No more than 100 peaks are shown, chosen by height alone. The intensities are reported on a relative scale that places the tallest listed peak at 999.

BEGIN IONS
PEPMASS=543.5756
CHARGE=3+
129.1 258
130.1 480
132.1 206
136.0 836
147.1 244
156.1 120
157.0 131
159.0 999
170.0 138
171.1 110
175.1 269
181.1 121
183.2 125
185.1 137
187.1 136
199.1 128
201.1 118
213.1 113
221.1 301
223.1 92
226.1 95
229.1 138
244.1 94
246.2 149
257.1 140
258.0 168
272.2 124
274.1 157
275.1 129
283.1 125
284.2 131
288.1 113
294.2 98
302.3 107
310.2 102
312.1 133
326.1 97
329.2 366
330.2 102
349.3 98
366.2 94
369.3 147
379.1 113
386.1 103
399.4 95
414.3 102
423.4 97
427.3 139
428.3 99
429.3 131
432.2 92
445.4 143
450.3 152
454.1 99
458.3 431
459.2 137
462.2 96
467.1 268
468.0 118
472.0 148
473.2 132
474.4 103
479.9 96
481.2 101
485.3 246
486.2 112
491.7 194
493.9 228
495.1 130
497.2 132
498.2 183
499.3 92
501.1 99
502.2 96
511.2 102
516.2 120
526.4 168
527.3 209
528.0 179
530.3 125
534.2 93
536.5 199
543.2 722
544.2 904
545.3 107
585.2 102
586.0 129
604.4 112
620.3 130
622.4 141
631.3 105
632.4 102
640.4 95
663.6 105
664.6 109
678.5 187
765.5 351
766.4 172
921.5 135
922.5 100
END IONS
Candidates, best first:
1) WSWAGALHHSS(+79.97)PGR	0.70
2) WSWAGALHHS(+79.97)SPGR	0.30
The fragments leave the site open.
Protein: MAP7 domain-containing protein 1 (Map7d1, A2AJI0)
Position in protein: 233-246
Observed mass: 1627.705 Da
Peak assignments for the first candidate: immonium W = 159.0 | y1 = 175.1 | b2 = 274.1 | y3 = 329.2 | y7^2+ = 429.3 | a3 = 432.2 | y5-H3PO4 = 485.3 | precursor-H3PO4^3+ = 511.2 | y11^2+ = 585.2 | y12^2+ = 678.5

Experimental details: Organism(s): Mus musculus. Mass spectrometer: Orbitrap Fusion Lumos. The fragment scans are low resolution (about ±0.5 m/z).